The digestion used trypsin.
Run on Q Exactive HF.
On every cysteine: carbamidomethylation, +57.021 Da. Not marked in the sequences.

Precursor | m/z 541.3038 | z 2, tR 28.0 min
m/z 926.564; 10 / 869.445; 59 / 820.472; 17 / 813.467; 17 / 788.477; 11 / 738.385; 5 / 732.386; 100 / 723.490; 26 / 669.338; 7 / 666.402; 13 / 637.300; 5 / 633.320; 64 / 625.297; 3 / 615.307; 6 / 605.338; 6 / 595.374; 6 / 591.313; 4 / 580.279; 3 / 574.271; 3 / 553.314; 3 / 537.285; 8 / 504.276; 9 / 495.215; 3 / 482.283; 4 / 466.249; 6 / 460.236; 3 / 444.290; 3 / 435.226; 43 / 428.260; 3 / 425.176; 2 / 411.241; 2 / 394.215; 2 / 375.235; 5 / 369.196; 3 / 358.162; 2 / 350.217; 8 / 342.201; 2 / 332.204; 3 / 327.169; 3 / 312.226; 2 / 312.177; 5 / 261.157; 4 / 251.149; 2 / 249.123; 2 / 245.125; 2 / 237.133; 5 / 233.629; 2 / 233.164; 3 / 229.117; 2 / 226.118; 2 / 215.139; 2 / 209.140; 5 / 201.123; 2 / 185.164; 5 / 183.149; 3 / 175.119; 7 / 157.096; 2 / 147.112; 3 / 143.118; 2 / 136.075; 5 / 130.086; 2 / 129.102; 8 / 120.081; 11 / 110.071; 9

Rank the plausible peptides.
VIHVEEISR (secure)

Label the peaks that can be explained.
y1 175.119, y3 375.235, y4 504.276, y5 633.320, y6 732.386, y7 869.445, y7 2+ 435.226, b3 350.217, y2-NH3 245.125, y5-H2O 615.307, b3-H2O 332.204, a2 185.164, internal-IS 201.123, internal-HV-CO 209.140, internal-VE 229.117, internal-HV 237.133, internal-IH 251.149, internal-VEE 358.162, Imm-H 110.071

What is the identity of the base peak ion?
The peak at m/z 732.386 is the ion y6, which here means the last 6 residues (VEEISR), charge 1+.

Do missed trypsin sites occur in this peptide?
No missed sites.

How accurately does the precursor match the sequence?
A theoretical m/z of 541.3037 puts the error at +0.3 ppm.